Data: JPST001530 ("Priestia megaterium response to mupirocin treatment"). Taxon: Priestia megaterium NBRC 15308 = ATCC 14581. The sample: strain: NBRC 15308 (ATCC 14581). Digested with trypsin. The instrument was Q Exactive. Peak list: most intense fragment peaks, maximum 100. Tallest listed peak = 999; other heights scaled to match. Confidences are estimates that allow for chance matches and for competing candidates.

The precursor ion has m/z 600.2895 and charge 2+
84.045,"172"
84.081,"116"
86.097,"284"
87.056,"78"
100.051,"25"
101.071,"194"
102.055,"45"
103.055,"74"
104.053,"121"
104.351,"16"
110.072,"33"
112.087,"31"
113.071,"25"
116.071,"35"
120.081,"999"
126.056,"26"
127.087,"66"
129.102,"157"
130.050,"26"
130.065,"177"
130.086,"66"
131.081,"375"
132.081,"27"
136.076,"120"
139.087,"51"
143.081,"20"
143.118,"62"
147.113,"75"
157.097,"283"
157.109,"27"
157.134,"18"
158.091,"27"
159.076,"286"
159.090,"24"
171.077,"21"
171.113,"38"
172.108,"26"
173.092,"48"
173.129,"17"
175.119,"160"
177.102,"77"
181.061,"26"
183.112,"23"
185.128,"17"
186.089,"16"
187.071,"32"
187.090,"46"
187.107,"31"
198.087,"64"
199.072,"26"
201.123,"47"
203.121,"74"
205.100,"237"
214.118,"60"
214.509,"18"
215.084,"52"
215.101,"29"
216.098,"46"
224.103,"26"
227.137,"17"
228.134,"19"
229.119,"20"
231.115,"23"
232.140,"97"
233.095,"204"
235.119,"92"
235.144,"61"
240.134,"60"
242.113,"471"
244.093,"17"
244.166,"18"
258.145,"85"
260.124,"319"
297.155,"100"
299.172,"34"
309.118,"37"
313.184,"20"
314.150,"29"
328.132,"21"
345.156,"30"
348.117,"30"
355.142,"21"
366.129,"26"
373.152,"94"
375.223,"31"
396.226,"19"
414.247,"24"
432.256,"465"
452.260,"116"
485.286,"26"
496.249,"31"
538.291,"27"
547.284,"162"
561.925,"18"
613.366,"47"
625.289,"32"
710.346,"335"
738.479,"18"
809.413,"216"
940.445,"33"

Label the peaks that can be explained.
175.119 y1+ +R, 232.140 y2+ +G, 432.256 y4+ +SI, 547.284 y5+ +D, 710.346 y6+ +Y, 809.413 y7+ +V, 159.076 b2+ +SA, 260.124 b3+ +T, 157.109 y1-H2O+, 158.091 y1-NH3+, 414.247 y4-H2O+, 242.113 b3-H2O+, 373.152 b4-H2O+, 131.081 a2+, 143.118 int. IG-CO, 171.113 int. IG, 173.092 int. AT, 173.129 int. SI-CO, 183.112 int. SI-H2O, 201.123 int. SI, 203.121 int. MV-CO, 205.100 int. TM-CO, 215.084 int. TM-H2O, 231.115 int. MV, 233.095 int. TM, 240.134 int. SIG-H2O, 258.145 int. SIG, 348.117 int. YDS-H2O, 366.129 int. YDS, 86.097 L/I immonium, 104.053 M immonium, 112.087 R-NH3 immonium, 136.076 Y immonium

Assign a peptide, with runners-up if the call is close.
SATMVYDSIGR
Assignment confidence: 0.99

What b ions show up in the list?
b2 and b3.

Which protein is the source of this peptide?
UDP-glucose 6-dehydrogenase (BG04_3430, A0A0B6AK39), residues 418 to 428.

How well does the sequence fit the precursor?
Using the theoretical m/z of 600.2899, one obtains an error of -0.6 ppm.